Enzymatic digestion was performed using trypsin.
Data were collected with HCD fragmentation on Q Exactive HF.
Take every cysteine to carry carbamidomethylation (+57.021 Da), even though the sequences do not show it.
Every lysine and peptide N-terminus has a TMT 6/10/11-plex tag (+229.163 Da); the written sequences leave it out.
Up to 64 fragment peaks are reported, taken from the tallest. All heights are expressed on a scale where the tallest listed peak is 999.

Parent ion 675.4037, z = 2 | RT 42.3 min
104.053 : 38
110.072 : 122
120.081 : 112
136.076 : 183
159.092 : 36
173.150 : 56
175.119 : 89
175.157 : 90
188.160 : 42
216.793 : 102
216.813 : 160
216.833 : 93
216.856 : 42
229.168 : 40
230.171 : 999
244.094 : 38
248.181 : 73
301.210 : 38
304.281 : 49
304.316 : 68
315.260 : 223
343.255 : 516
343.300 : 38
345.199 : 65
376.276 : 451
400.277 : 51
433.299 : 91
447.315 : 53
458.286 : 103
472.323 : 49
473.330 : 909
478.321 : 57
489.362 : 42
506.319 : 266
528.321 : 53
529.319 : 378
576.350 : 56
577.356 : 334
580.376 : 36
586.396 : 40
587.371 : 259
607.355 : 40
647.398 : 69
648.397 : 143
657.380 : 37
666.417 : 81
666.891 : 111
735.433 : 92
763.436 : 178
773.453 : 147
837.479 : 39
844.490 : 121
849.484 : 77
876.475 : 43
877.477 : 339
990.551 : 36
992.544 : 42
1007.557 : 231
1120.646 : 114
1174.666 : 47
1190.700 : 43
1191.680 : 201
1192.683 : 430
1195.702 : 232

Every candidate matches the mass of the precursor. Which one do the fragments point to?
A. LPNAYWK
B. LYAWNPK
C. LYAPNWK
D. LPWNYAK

B

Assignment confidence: very strong
Fragment annotation:
136.076,imm Y
159.092,imm W
230.171,cleaved tag
315.260,a1+
343.255,b1+
376.276,y1+
473.330,y2+
478.321,a2+
506.319,b2+
577.356,b3+
587.371,y3+
666.891,precursor-NH3++
763.436,b4+
773.453,y4+
844.490,y5+
849.484,a5+
877.477,b5+
1007.557,y6+